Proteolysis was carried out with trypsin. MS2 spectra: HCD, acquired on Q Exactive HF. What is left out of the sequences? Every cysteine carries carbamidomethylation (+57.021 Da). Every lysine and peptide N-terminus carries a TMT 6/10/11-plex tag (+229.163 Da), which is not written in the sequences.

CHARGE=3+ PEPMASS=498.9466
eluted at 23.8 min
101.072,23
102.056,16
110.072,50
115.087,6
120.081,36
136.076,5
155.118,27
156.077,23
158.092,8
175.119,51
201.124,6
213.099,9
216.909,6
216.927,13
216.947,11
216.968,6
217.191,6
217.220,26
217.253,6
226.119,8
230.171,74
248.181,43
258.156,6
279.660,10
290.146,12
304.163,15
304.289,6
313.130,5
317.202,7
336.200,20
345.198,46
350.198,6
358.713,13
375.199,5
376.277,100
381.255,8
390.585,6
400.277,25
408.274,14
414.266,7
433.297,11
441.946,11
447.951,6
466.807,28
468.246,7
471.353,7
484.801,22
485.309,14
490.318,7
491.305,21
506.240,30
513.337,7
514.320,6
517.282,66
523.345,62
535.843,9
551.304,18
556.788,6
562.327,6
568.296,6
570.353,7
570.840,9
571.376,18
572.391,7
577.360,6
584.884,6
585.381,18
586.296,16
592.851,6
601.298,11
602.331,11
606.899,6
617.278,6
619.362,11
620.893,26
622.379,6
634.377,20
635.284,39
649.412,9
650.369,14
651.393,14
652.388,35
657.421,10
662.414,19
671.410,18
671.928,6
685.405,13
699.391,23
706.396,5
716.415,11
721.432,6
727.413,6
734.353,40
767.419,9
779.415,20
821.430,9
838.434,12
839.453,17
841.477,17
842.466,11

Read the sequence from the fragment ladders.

Precursor m/z 498.9466 at 3+ works out to 1493.818 Da neutral mass.

y ions: C-terminus first, starting mass water plus a proton (19.018):
y1 376.277: +357.259 = K(+229.16)
y2 491.305: +115.028 = D
y3 619.362: +128.057 = Q
y4 716.415: +97.053 = P
Step from the final y ion to the whole peptide (MH+): 778.41 = unidentified residues

b series, read from the N-terminus, starting from a proton (1.007):
b ion 551.304: +550.297 = unidentified residues
b ion 650.369: +99.065 = V
b ion 779.415: +129.046 = E

The steps fix <gap 550.297>VEPQDK, where a mass stands for residues that they leave open.

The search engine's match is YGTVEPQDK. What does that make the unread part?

[TMT6plex]-YGT accounts for the 550.297 gap (calc. 550.295).
The whole peptide comes to 1493.813 Da, against 1493.818 measured.

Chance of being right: 0.99
Peaks accounted for: 101.072 = immonium Q, 102.056 = immonium E, 136.076 = immonium Y, 230.171 = whole tag, 350.198 = y4-NH3++, 358.713 = y4++, 376.277 = y1, 491.305 = y2, 551.304 = b3, 602.331 = y3-NH3, 619.362 = y3, 622.379 = a4, 650.369 = b4, 699.391 = y4-NH3, 716.415 = y4, 779.415 = b5